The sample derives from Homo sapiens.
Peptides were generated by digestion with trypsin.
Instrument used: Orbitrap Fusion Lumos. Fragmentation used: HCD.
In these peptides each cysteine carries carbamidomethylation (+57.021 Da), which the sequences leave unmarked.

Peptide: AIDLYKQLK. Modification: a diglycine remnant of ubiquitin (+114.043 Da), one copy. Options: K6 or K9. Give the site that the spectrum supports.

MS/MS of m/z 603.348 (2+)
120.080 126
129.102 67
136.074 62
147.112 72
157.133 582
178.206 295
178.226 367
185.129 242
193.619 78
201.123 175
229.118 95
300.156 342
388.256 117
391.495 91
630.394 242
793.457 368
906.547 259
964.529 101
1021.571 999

The position is K6, as in AIDLYK[GG]QLK. There is a fit between y1 at 147.112 and y3 at 388.256 and K6, and none between y1 at 147.112 and y3 at 388.256 and K9.

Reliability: 99%
Annotation:
- y1 +K, 147.112
- y3 +QL, 388.256
- y4 +K[GG], 630.394
- y5 +Y, 793.457
- y6 +L, 906.547
- y7 +D, 1021.571
- b2 +AI, 185.129
- b3 +D, 300.156
- y1-H2O, 129.102
- a2, 157.133
- internal ID-CO, 201.123
- internal ID, 229.118
- Y immonium, 136.074